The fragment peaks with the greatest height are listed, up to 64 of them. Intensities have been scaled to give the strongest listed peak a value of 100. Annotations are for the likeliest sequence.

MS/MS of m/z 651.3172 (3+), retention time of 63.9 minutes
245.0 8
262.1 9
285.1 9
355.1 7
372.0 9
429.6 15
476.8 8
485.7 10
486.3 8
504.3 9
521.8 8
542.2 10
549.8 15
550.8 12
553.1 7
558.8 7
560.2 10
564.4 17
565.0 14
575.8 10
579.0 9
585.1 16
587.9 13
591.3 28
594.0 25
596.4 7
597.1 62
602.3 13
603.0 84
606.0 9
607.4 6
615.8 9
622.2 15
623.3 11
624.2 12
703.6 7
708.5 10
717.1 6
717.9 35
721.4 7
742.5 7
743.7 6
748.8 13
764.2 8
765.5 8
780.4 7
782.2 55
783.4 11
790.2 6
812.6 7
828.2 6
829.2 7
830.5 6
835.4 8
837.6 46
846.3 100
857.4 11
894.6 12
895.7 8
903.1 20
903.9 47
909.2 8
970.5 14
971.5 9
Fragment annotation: 262.1 is y2 +NE | 285.1 is b2 +HF | 542.2 is b4 +EK | 742.5 is b6 +TV | 857.4 is b7 +D | 970.5 is b8 +I | 485.7 is b8^2+ | 549.8 is b9^2+ +K | 782.2 is b13^2+ | 521.8 is b13^3+ | 846.3 is b14^2+ +Q | 903.1 is b15^2+ +N | 476.8 is b8-H2O^2+ | 708.5 is b12-H2O^2+ | 429.6 is b7^2+ or b11^3+ | 606.0 is y10^2+ or y15^3+ | 971.5 is b8 iso1
Interpretation: HFEKTVDIKSTFEQNE [99%]
Theoretical neutral mass: 1950.9323 Da; Explained intensity: 31%; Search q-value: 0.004; Measured neutral mass: 1950.930 Da

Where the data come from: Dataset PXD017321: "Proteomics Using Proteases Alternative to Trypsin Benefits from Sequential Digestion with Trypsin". Sample organism: Schizosaccharomyces pombe OY26. Conditions of this sample: strain: oy26; material: whole cell lysate; extract: in-gel digest with GluC. For digestion, Glu-C was used. Recorded with CID fragmentation (instrument: LTQ Orbitrap Elite). Fragment masses are of low resolution, good to about 0.5 m/z.